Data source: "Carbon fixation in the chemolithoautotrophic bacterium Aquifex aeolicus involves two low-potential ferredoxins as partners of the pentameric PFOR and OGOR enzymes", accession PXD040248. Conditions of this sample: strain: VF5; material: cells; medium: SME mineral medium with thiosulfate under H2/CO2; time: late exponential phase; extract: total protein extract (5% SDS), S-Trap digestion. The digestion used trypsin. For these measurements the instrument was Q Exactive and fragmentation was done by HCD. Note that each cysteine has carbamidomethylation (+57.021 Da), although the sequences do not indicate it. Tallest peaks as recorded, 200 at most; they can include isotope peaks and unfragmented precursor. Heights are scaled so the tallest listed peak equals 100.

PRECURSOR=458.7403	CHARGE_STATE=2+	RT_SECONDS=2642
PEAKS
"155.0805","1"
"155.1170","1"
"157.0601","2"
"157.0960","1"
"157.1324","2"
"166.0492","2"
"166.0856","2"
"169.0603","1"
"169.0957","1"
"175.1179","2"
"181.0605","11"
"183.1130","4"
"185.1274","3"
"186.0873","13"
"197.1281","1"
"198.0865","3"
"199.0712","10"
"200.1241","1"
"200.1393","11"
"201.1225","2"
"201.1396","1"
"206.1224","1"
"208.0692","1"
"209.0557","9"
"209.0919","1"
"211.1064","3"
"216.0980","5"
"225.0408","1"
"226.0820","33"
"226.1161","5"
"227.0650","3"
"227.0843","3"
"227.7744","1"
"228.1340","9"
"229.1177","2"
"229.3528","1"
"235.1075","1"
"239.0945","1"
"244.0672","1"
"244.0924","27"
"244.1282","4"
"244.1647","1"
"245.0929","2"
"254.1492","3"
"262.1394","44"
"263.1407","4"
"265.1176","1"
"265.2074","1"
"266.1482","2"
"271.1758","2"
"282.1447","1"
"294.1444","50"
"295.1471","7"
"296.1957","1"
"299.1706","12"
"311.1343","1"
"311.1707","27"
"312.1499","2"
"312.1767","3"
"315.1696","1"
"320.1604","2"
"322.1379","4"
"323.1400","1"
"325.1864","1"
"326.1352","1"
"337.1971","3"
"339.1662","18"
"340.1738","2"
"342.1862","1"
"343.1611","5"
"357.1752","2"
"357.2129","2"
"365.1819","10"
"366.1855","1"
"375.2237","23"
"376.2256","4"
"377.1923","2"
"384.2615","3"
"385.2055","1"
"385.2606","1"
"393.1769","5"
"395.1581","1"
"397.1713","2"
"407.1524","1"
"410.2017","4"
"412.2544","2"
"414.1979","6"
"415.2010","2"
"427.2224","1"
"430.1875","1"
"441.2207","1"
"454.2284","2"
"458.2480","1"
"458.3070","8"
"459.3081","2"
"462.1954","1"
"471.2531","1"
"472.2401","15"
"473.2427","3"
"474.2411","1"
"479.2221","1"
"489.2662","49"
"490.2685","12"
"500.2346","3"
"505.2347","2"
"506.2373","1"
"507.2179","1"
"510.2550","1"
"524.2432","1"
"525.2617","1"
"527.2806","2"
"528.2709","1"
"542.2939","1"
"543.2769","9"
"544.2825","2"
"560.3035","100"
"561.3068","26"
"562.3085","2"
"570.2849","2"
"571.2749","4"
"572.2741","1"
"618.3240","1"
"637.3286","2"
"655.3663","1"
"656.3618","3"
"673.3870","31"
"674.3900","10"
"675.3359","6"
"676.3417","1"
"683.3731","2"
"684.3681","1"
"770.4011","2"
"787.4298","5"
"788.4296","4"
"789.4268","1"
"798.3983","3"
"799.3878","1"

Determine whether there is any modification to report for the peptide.
No, nothing to report.

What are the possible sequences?
- ENIANLDK (confidence 99%)

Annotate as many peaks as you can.
157.1324 is int IA-CO; 185.1274 is int IA; 186.0873 is int AN; 200.1393 is int NI-CO; 201.1225 is int LD-CO; 216.0980 is a2+; 226.0820 is b2-H2O+; 227.0650 is b2-NH3+; 227.0843 is b2-H2O+ isotope; 228.1340 is int NI; 229.1177 is int LD; 244.0924 is b2+; 244.1282 is y2-H2O+; 245.0929 is b2+ isotope; 262.1394 is y2+; 263.1407 is y2+ isotope; 337.1971 is y6++; 339.1662 is b3-H2O+; 343.1611 is int NLD; 357.1752 is b3+; 357.2129 is y3-H2O+; 375.2237 is y3+; 376.2256 is y3+ isotope; 410.2017 is b4-H2O+; 414.1979 is int ANLD; 415.2010 is int ANLD isotope; 471.2531 is y4-H2O+; 472.2401 is y4-NH3+; 473.2427 is y4-NH3+ isotope; 489.2662 is y4+; 490.2685 is y4+ isotope; 524.2432 is b5-H2O+; 542.2939 is y5-H2O+; 543.2769 is y5-NH3+; 544.2825 is y5-NH3+ isotope; 560.3035 is y5+; 561.3068 is y5+ isotope; 562.3085 is y5+ 2nd isotope; 637.3286 is b6-H2O+; 656.3618 is y6-NH3+; 673.3870 is y6+; 674.3900 is y6+ isotope; 770.4011 is y7-NH3+; 787.4298 is y7+
Another precursor seems to contribute: GALGINESR (2+), giving 175.1179 is y1+; 299.1706 is b4+; 412.2544 is b5+; 505.2347 is y4+; 618.3240 is y5+; 788.4296 is y7+